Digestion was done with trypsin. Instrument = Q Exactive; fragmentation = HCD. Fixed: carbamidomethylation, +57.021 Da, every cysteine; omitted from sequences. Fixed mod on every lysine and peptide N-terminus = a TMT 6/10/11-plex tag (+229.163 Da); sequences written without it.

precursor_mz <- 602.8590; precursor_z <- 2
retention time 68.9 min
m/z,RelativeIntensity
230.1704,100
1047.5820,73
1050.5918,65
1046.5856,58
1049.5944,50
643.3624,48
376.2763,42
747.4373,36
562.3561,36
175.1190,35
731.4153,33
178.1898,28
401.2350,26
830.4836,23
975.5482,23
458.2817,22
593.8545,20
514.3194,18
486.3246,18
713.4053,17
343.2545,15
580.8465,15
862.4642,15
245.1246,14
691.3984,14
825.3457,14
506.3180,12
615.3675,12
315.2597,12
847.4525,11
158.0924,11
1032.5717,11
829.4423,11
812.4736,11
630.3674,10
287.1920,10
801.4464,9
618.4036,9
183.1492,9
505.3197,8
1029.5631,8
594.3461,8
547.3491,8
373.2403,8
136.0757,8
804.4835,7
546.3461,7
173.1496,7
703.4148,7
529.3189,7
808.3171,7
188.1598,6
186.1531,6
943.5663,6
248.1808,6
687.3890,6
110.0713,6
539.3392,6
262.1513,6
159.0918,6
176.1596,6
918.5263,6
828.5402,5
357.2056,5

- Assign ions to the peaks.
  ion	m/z
y1-NH3	158.0924
y1	175.1190
whole tag	230.1704
y2-NH3	245.1246
y2	262.1513
a1	315.2597
b1	343.2545
b2	458.2817
b3	529.3189
precursor-H2O++	593.8545
precursor-NH3++	594.3461
b4	630.3674
a5	703.4148
b5-H2O	713.4053
b5	731.4153
y7	747.4373
b6-H2O	812.4736
b6	830.4836
y8	862.4642
b7	943.5663

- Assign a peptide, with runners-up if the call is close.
  LDATTVLSR (very high)

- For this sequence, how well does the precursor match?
  Calculated m/z 602.8586 implies an error of +0.7 ppm.

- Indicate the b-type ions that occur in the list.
  b1, b2, b3, b4, b5, b6 and b7.

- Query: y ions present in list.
  y1, y2, y7 and y8.